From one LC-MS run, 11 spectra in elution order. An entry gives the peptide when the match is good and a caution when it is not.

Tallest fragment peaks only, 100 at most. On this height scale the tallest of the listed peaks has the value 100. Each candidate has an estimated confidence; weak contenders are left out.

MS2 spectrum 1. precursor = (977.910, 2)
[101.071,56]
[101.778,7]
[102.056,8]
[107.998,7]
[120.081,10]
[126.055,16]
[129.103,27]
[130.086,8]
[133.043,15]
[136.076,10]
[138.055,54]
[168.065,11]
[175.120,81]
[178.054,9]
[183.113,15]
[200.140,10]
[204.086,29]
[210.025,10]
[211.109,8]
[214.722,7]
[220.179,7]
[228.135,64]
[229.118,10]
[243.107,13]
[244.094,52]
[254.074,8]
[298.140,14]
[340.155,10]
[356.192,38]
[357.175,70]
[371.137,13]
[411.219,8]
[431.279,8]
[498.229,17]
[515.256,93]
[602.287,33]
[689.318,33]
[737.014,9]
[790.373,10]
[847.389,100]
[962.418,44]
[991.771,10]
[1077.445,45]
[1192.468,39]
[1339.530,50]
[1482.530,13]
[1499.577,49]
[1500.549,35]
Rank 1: LNQ(+0.98)VC(+57.02)FDDDGTSSPQDR (prob. 75%) / LN(+0.98)QVC(+57.02)FDDDGTSSPQDR (prob. 20%) / LNQVC(+57.02)FDDDGTSSPQDR picked at isotope +1 (prob. 5%)
Peak annotations, taking the likeliest candidate: 847.389 (y8), 515.256 (y4), 175.120 (y1), 357.175 (b3), 228.135 (b2), 101.071 (Q immonium), 244.094 (int. NQ(+0.98)), 1339.530 (y12), 1499.577 (y13), 1077.445 (y10), 962.418 (y9), 1192.468 (y11), 602.287 (y5), 689.318 (y6), 498.229 (y4-NH3), 133.043 (C(cam) immonium), 1482.530 (y13-NH3), 229.118 (int. Q(+0.98)V), 790.373 (y7), 200.140 (a2), 340.155 (b3-NH3), 120.081 (F immonium), 211.109 (b2-NH3)

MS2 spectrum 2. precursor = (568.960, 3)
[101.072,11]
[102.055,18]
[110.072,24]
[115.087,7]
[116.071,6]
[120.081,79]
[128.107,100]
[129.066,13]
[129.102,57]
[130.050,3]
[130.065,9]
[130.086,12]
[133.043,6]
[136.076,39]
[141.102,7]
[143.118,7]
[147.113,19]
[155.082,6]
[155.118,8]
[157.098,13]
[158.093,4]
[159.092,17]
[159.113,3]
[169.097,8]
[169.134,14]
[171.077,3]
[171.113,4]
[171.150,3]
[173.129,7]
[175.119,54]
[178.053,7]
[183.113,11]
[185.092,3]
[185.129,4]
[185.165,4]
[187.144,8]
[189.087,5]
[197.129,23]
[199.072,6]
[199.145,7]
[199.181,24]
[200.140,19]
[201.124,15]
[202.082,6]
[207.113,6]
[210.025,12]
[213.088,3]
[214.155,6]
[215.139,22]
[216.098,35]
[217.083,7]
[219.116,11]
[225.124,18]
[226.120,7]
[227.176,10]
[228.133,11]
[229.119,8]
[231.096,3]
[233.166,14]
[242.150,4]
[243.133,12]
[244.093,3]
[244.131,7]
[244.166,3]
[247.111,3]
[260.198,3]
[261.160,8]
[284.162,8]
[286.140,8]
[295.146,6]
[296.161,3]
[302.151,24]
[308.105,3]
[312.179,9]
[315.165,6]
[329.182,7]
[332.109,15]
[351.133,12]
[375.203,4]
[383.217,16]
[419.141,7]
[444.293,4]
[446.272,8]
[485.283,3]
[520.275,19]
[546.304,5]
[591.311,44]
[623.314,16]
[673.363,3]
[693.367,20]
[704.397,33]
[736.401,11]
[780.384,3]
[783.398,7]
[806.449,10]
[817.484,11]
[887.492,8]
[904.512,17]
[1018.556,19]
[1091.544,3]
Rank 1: (+42.01)-LSTDDLNSLIAHAHR (prob. 99%)
Matched intensity: 34% | Residues the ladder does not order: L1-S2, T3-L6
Peak annotations: 128.107 (a1), 175.119 (y1), 591.311 (y5), 704.397 (y6), 110.072 (H immonium), 215.139 (a2), 520.275 (y4), 1018.556 (y9), 225.124 (b2-H2O), 904.512 (y8), 383.217 (y3), 332.109 (int. TDD), 243.133 (b2), 817.484 (y7), 312.179 (y2), 887.492 (y8-NH3), 419.141 (int. STDD), 315.165 (int. LNS), 158.093 (y1-NH3), 296.161 (y5^2)

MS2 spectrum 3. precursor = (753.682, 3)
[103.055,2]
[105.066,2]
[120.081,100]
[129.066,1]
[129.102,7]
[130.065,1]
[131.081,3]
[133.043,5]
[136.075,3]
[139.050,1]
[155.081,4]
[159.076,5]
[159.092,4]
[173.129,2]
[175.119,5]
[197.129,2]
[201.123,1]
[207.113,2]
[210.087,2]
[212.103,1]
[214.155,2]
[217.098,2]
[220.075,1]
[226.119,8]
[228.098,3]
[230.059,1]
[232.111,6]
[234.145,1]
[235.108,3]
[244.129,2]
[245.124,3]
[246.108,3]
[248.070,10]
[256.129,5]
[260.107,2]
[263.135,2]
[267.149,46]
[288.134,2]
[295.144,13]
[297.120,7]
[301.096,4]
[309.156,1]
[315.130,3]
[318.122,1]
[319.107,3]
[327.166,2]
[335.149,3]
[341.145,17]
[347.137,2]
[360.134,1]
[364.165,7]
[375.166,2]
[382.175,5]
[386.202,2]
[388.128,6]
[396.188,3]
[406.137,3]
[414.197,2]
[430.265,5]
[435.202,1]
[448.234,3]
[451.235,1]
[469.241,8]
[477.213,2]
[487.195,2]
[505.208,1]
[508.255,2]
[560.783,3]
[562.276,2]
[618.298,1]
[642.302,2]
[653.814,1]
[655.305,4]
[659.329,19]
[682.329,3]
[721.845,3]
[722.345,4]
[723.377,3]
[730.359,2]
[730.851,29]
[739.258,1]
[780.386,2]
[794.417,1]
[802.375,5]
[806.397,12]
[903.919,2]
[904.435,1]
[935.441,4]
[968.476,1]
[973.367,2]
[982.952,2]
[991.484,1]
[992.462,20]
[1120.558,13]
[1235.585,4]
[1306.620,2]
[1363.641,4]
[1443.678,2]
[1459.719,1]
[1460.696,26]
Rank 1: FFSASC(+57.02)VPGADKGQ(+0.98)FPNLC(+57.02)R (prob. 99%)
Matched intensity: 81% | Residues the ladder does not order: S5-C6
Peak annotations: 120.081 (F immonium), 267.149 (a2), 730.851 (y13^2), 1460.696 (y13), 992.462 (y8), 659.329 (y5), 341.145 (int. PGAD), 1120.558 (y9), 295.144 (b2), 806.397 (y6), 248.070 (int. SC(+57.02)), 226.119 (int. PGA), 469.241 (int. PGADK), 364.165 (b3-H2O), 232.111 (int. C(+57.02)V-CO), 133.043 (C(cam) immonium), 175.119 (y1), 159.076 (int. SA), 382.175 (b3), 1235.585 (y10), 155.081 (int. PG), 301.096 (int. ASC(+57.02)-H2O), 722.345 (y13-NH3^2), 935.441 (y7), 1363.641 (y12), 235.108 (int. FS), 448.234 (y3), 560.783 (y9^2), 131.081 (int. SA-CO), 406.137 (int. SASC(+57.02)), 228.098 (int. SAS-H2O), 682.329 (y12^2), 335.149 (y2), 246.108 (int. SAS), 319.107 (int. ASC(+57.02)), 721.845 (y13-H2O^2), 780.386 (y14^2), 982.952 (y18^2), 244.129 (int. DK), 642.302 (y5-NH3), 217.098 (int. FS-H2O), 260.107 (int. C(+57.02)V), 1443.678 (y13-NH3), 207.113 (int. FS-CO), 347.137 (int. SC(+57.02)V), 562.276 (y4), 903.919 (y16^2), 197.129 (int. VP), 1306.620 (y11), 230.059 (int. SC(+57.02)-H2O), 653.814 (y11^2), 220.075 (int. SC(+57.02)-CO), 212.103 (int. PN), 435.202 (b4-H2O), 618.298 (y10^2), 129.066 (int. GA), 318.122 (y2-NH3)

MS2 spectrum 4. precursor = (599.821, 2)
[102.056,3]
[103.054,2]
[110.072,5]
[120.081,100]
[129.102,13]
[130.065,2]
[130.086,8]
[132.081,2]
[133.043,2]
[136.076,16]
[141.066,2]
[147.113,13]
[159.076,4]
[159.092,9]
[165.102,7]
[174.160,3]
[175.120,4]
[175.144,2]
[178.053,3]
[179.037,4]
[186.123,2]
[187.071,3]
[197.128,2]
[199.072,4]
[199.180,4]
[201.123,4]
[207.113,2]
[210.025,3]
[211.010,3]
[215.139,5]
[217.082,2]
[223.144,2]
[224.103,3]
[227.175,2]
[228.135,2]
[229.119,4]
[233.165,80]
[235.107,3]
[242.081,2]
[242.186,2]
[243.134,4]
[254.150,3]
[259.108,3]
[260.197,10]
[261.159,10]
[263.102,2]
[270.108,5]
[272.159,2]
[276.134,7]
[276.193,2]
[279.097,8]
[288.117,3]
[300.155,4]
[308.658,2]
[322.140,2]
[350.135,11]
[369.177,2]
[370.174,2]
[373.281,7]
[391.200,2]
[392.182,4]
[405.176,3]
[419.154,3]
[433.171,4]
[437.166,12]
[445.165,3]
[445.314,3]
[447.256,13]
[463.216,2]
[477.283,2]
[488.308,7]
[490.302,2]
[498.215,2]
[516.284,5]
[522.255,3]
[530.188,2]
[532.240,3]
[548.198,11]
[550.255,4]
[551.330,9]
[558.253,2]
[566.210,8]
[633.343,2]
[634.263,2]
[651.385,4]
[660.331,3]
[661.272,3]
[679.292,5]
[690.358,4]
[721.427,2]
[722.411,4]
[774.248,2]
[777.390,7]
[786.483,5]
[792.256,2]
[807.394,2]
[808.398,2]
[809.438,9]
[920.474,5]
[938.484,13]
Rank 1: FIESAYDIIK (prob. 99%)
Matched intensity: 63% | Residues the ladder does not order: F1-I2, A5-Y6
Peak annotations: 120.081 (F immonium), 233.165 (a2), 136.076 (Y immonium), 938.484 (y8), 147.113 (y1), 129.102 (y1-H2O), 437.166 (int. SAYD), 350.135 (int. AYD), 261.159 (b2), 260.197 (y2), 809.438 (y7), 130.086 (y1-NH3), 279.097 (int. YD), 373.281 (y3), 488.308 (y4), 920.474 (y8-H2O), 270.108 (int. ESA-H2O), 215.139 (int. IE-CO), 199.180 (int. II-CO), 201.123 (int. DI-CO), 159.076 (int. SA), 243.134 (int. IE), 392.182 (int. YDI), 722.411 (y6), 229.119 (int. DI), 199.072 (int. ES-H2O), 288.117 (int. ESA), 235.107 (int. AY), 102.056 (E immonium), 227.175 (int. II), 322.140 (int. SAY), 463.216 (int. AYDI), 207.113 (int. AY-CO), 141.066 (int. SA-H2O), 242.186 (y2-H2O), 217.082 (int. ES)

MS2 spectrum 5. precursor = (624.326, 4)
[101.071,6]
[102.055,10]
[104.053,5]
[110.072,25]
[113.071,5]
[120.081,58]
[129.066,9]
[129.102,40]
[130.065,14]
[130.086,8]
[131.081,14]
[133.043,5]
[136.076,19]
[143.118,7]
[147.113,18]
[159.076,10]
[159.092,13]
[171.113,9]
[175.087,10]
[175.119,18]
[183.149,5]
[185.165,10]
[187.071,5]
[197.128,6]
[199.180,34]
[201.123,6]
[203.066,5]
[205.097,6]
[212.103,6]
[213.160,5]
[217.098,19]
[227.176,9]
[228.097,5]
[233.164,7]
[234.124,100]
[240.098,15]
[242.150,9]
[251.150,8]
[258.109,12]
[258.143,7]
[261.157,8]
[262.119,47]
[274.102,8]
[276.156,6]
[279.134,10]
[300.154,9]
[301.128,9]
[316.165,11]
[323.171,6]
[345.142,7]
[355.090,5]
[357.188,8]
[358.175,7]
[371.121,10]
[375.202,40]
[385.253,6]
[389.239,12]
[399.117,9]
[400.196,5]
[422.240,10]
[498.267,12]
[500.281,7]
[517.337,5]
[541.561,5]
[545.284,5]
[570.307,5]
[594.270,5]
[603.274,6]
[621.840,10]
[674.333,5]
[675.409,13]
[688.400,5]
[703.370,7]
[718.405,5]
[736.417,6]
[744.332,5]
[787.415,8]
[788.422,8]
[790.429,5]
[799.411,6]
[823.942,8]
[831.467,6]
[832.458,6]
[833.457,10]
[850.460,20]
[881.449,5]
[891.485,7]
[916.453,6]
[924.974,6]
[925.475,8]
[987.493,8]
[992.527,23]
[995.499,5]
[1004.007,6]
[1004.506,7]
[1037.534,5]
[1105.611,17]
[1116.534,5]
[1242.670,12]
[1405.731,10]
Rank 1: NFIIGTSDAAVYHLTTDGTKLEK (prob. 99%)
Matched intensity: 65% | Residues the ladder does not order: N1-F2, G5-T6, A10-V11, G18-T19
Peak annotations: 234.124 (a2), 120.081 (F immonium), 262.119 (b2), 129.102 (y1-H2O), 375.202 (b3), 199.180 (int. II-CO), 110.072 (H immonium), 992.527 (y9), 136.076 (Y immonium), 147.113 (y1), 1105.611 (y10), 131.081 (int. GT-CO), 675.409 (y6), 258.109 (int. DAA), 389.239 (y3), 1242.670 (y11), 621.840 (y11^2), 1405.731 (y12), 102.055 (E immonium), 159.076 (int. GT), 171.113 (int. IG), 227.176 (int. II), 301.128 (int. YH), 242.150 (int. AAV), 788.422 (y14^2), 925.475 (y17^2+i), 274.102 (int. SDA), 130.086 (y1-NH3), 823.942 (y15^2), 357.188 (b3-H2O), 251.150 (int. HL), 1004.506 (y19^2+i), 345.142 (int. SDAA), 891.485 (y8), 258.143 (y2-H2O), 143.118 (int. IG-CO), 358.175 (b3-NH3), 703.370 (y12^2), 276.156 (y2), 916.453 (y17-NH3^2), 924.974 (y17^2), 1004.007 (y19^2), 881.449 (y16^2), 517.337 (y4), 187.071 (int. DA), 995.499 (y19-NH3^2), 203.066 (int. SD), 790.429 (y7), 400.196 (int. VYH)

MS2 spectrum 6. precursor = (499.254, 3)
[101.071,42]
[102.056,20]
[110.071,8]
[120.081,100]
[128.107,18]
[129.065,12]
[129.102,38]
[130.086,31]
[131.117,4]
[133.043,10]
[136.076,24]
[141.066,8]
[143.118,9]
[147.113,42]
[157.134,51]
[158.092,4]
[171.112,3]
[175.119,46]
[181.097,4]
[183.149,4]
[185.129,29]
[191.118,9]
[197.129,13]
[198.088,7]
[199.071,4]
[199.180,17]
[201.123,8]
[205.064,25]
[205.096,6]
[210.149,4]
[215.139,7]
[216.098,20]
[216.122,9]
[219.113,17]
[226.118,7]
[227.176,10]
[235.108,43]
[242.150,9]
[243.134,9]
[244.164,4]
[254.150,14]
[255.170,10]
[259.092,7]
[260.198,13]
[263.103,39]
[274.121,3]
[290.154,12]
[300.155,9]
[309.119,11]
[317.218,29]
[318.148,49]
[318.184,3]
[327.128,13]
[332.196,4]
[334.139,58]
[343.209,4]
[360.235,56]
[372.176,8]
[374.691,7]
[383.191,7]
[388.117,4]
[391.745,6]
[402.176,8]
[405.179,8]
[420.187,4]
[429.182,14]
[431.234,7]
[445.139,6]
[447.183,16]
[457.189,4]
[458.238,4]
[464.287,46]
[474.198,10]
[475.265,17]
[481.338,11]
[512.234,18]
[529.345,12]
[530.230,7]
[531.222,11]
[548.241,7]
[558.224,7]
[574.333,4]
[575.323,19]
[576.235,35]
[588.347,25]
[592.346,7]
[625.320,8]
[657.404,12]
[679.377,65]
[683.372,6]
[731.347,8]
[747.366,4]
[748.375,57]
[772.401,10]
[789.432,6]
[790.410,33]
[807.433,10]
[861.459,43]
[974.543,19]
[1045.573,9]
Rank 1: M(+15.99)GLEELQSQFGLK (prob. 99%)
Matched intensity: 47% | Residues the ladder does not order: M1-G2
Peak annotations: 120.081 (F immonium), 679.377 (y6), 748.375 (parent^2), 318.148 (b3), 464.287 (y4), 147.113 (y1), 101.071 (Q immonium), 129.102 (y1-H2O), 576.235 (b5), 790.410 (y7-NH3), 130.086 (y1-NH3), 317.218 (y3), 205.064 (b2), 102.056 (E immonium), 575.323 (y5-NH3), 512.234 (b5-CH4SO), 254.150 (b3-CH4SO), 429.182 (b4-H2O), 260.198 (y2), 290.154 (a3), 807.433 (y7), 300.155 (int. GLE), 372.176 (int. LEE), 141.066 (b2-CH4SO), 625.320 (b6-CH4SO), 383.191 (b4-CH4SO), 592.346 (y5), 548.241 (a5), 431.234 (y11^3), 558.224 (b5-H2O), 789.432 (y7-H2O), 420.187 (int. SQFG)

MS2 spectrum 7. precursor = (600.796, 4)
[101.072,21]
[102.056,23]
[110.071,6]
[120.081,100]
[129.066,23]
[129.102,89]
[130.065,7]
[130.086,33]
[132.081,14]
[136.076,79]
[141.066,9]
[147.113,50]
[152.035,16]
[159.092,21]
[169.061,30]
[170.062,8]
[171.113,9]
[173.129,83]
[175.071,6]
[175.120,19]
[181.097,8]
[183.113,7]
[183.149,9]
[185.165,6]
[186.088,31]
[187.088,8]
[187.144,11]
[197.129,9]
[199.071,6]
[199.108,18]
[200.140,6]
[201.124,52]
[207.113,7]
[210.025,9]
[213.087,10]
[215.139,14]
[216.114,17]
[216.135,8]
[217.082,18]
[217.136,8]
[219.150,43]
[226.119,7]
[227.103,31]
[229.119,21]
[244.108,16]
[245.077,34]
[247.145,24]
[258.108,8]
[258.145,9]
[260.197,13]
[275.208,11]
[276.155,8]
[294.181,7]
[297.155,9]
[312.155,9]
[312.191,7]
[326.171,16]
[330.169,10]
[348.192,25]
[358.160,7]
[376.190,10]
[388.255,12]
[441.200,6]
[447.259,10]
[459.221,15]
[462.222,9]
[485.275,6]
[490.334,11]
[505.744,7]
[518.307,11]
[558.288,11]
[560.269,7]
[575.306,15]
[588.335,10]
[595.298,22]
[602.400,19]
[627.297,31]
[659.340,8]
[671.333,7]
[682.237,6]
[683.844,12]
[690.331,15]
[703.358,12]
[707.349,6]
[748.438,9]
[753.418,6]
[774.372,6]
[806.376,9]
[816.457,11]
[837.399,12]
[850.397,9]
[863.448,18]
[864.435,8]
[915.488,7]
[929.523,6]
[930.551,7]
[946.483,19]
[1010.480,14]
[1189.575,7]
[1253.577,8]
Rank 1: TVFVETLDELGWM(+15.99)DEESKKK (prob. 99%)
Matched intensity: 41% | Residues the ladder does not order: T1-V2, E5-E9, G11-W12, D14-E16, S17-K18
Peak annotations: 120.081 (F immonium), 129.102 (y1-H2O), 173.129 (a2), 201.124 (b2), 147.113 (y1), 130.086 (y1-NH3), 627.297 (y10^2), 348.192 (b3), 102.056 (E immonium), 595.298 (y10-CH4SO^2), 159.092 (W immonium), 946.483 (y8-CH4SO), 863.448 (y7), 1010.480 (y8), 683.844 (y11^2), 275.208 (y2), 490.334 (y4), 558.288 (b5-H2O), 376.190 (int. FVE), 447.259 (b4), 659.340 (b6-H2O), 1253.577 (y10), 358.160 (int. LDE), 505.744 (y8^2), 183.113 (b2-H2O)

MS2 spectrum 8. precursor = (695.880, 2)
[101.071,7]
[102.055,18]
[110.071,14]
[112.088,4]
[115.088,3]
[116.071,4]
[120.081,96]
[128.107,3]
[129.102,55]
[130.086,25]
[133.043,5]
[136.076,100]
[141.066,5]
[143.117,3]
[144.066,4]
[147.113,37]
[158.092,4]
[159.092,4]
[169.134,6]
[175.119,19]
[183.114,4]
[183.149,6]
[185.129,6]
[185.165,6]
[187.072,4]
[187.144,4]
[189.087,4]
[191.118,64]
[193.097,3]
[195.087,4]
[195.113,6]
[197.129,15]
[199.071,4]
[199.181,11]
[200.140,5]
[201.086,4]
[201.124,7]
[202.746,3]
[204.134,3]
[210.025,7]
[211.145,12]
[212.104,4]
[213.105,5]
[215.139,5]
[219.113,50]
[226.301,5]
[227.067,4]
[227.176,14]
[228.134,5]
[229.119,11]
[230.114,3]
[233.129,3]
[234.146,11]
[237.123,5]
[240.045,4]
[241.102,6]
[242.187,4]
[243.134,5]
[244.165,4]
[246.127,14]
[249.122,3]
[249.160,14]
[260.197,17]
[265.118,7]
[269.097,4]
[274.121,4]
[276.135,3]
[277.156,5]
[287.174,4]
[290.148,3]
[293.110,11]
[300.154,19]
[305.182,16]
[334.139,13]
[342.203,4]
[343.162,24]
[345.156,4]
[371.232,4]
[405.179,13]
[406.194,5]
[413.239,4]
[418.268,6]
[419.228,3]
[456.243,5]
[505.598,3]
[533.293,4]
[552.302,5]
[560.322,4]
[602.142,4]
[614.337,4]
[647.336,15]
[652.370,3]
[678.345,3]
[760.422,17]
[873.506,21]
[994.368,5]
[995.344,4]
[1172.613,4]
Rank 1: AFAN(+0.98)ILLNDIASK (prob. 99%)
Matched intensity: 48% | Residues the ladder does not order: A1-F2
Peak annotations: 120.081 (F immonium), 191.118 (a2), 129.102 (y1-H2O), 219.113 (b2), 147.113 (y1), 130.086 (y1-NH3), 343.162 (int. LND), 873.506 (y8), 300.154 (int. AN(+0.98)I), 760.422 (y7), 305.182 (y3), 647.336 (y6), 334.139 (int. FAN(+0.98)), 405.179 (b4), 234.146 (y2), 418.268 (y4), 456.243 (int. LLND), 342.203 (int. N(+0.98)IL), 413.239 (int. AN(+0.98)IL), 533.293 (y5), 287.174 (y3-H2O), 290.148 (b3)

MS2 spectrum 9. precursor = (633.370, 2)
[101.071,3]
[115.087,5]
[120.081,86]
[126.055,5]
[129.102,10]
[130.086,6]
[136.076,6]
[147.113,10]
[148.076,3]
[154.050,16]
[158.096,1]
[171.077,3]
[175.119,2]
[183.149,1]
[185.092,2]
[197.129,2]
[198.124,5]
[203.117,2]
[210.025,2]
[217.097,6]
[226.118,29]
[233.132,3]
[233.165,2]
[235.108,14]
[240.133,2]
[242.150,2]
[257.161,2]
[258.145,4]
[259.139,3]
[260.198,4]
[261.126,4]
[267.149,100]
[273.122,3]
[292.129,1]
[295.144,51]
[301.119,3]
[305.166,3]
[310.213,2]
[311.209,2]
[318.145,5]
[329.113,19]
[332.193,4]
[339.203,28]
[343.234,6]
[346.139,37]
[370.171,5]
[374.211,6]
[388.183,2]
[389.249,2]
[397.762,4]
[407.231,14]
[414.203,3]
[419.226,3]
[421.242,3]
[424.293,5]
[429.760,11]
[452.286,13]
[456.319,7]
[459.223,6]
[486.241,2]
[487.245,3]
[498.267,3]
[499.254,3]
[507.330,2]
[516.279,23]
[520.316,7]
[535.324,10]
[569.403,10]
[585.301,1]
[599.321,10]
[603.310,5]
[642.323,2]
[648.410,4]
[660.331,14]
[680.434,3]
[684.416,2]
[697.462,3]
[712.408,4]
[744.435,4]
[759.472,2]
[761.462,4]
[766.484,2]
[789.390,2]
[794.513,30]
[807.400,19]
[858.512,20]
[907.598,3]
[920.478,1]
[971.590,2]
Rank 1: FFIPQLIM(+15.99)IK (prob. 99%)
Matched intensity: 63% | Residues the ladder does not order: Q5-L6
Peak annotations: 267.149 (a2), 120.081 (F immonium), 295.144 (b2), 794.513 (y7-CH4SO), 226.118 (int. PQ), 339.203 (int. IPQ), 858.512 (y7), 407.231 (y3), 452.286 (int. IPQL), 429.760 (y7^2), 147.113 (y1), 599.321 (int. PQLIM(+15.99)), 569.403 (y5-CH4SO), 129.102 (y1-H2O), 520.316 (y4), 456.319 (y4-CH4SO), 374.211 (int. LIM(+15.99)), 343.234 (y3-CH4SO), 130.086 (y1-NH3), 198.124 (int. PQ-CO), 397.762 (y7-CH4SO^2), 761.462 (y6), 260.198 (y2), 261.126 (int. IM(+15.99)), 744.435 (y6-NH3), 712.408 (int. PQLIM(+15.99)I), 697.462 (y6-CH4SO), 421.242 (y7-NH3^2), 907.598 (y8-CH4SO), 233.132 (int. IM(+15.99)-CO), 101.071 (Q immonium), 971.590 (y8), 242.150 (int. QL)

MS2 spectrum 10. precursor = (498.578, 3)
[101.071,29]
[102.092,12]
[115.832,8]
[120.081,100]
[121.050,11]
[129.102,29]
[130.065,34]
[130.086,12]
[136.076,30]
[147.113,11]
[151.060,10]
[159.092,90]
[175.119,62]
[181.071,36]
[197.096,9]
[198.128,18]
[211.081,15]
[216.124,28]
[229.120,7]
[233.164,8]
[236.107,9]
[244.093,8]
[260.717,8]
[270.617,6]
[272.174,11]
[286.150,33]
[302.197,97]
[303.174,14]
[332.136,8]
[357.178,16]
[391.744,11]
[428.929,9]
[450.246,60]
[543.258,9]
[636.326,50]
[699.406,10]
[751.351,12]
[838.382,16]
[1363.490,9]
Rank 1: LDQWLSDWFQR (prob. 99%)
Matched intensity: 53% | Residues the ladder does not order: L1-D2
Peak annotations: 120.081 (F immonium), 159.092 (W immonium), 175.119 (y1), 450.246 (y3), 636.326 (y4), 286.150 (y2-NH3), 101.071 (Q immonium), 357.178 (b3), 838.382 (y6), 303.174 (y2), 751.351 (y5), 543.258 (b4), 244.093 (int. DQ), 229.120 (b2)

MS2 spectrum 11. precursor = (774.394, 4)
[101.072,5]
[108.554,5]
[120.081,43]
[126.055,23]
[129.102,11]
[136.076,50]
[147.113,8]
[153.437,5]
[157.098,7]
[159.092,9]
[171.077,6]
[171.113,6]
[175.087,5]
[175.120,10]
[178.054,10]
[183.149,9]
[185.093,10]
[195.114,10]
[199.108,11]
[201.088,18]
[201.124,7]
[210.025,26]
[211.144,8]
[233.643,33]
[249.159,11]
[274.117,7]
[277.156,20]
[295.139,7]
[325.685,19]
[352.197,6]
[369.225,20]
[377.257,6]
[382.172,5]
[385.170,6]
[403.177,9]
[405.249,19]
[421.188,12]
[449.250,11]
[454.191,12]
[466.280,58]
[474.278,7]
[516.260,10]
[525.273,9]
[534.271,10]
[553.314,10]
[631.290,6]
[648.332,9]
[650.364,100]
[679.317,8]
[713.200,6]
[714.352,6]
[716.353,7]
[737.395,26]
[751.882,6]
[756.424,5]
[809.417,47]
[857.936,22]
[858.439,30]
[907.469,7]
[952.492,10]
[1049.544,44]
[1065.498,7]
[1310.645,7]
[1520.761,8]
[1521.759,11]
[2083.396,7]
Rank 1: YLSWFLPTEGSVPPPLSSSPGGTSPSPPPR (prob. 90%)
Matched intensity: 79% | Residues the ladder does not order: Y1-L2, S3-P7, T8-V12, P15-L16, G21-T23
Peak annotations: 650.364 (y6), 466.280 (y4), 136.076 (Y immonium), 809.417 (y17^2), 1049.544 (y11), 120.081 (F immonium), 233.643 (y4^2), 858.439 (y18^2+i), 737.395 (y7), 857.936 (y18^2), 277.156 (b2), 369.225 (y3), 405.249 (int. PPPL), 325.685 (y6^2), 421.188 (int. SWF), 249.159 (a2), 1521.759 (y16+i), 199.108 (int. PT), 449.250 (y4-NH3), 185.093 (int. SP), 516.260 (y11-H2O^2), 553.314 (y5), 175.120 (y1), 195.114 (int. PP), 534.271 (int. LSWF), 952.492 (y10), 159.092 (W immonium), 403.177 (int. SWF-H2O), 183.149 (int. LP-CO), 525.273 (y11^2), 1520.761 (y16), 679.317 (b5-H2O), 211.144 (int. LP), 274.117 (int. SW), 907.469 (b7), 1310.645 (y14), 201.124 (int. LS), 157.098 (int. SP-CO), 352.197 (y3-NH3), 171.113 (int. PT-CO), 385.170 (int. PTEG), 751.882 (y16-H2O^2)

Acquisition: Origin (species): Homo sapiens. Sample details: material: ejaculated spermatozoa. The enzyme used for digestion was trypsin. Fragmentation technique: HCD.